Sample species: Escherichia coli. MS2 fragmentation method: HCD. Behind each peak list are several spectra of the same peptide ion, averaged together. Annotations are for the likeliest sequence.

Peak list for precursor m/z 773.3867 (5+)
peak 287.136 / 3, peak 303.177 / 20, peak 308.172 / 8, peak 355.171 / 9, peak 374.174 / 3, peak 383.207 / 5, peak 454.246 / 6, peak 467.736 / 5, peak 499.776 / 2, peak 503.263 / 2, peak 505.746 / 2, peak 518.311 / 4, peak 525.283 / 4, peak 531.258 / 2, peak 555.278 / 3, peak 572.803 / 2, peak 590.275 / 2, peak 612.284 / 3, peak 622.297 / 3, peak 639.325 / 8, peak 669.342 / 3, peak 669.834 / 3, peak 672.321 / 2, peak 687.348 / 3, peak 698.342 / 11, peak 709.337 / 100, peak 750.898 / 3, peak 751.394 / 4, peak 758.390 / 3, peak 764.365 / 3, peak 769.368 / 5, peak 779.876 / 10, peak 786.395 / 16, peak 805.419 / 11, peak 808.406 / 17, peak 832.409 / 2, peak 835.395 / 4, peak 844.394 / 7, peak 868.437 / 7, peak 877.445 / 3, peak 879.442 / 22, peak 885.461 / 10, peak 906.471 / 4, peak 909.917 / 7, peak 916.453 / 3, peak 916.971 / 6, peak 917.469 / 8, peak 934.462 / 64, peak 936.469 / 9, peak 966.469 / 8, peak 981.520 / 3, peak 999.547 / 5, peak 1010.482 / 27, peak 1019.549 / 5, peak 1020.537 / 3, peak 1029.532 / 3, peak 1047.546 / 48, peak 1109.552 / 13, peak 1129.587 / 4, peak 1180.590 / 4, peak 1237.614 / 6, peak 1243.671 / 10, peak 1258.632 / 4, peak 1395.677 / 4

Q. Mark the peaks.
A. internal GTGA at 287.136; y2 at 303.177; b3 at 308.172; y6(2+) at 355.171; internal LME at 374.174; internal PVW at 383.207; internal PVWA at 454.246; b9(2+) at 467.736; y9(2+) at 505.746; b5 at 518.311; internal PVWAA at 525.283; b11(2+) at 572.803; y5 at 612.284; internal PVWAAN at 639.325; y13(2+) at 669.834; y14(2+) at 698.342; y6 at 709.337; b14(2+) at 750.898; b14(2+)+i at 751.394; y15(2+) at 779.876; b8 at 805.419; y7 at 808.406; y16-18(2+) at 835.395; y16(2+) at 844.394; y8 at 879.442; a9 at 906.471; y17(2+) at 909.917; b9-18 at 916.453; b17(2+) at 916.971; b17(2+)+i at 917.469; b9 at 934.462; precursor(4+) at 966.469; y9 at 1010.482; a10 at 1019.549; a10+i at 1020.537; b10-18 at 1029.532; b10 at 1047.546; y10 at 1109.552; y11 at 1180.590; y12 at 1237.614; b12 at 1243.671; y14 at 1395.677

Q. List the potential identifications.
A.
1) AVHPLTGEEIPVWAANFVLMEYGTGAVMAVPGHDQR (confident, 99%)

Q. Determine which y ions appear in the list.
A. y2, y5, y6, y7, y8, y9, y10, y11, y12, y13, y14, y15, y16 and y17.

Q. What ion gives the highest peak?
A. The ion y6 accounts for m/z 709.337: the last 6 residues (PGHDQR), charge 1+.

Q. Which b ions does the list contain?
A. b3, b5, b8, b9, b10, b11, b12, b14 and b17.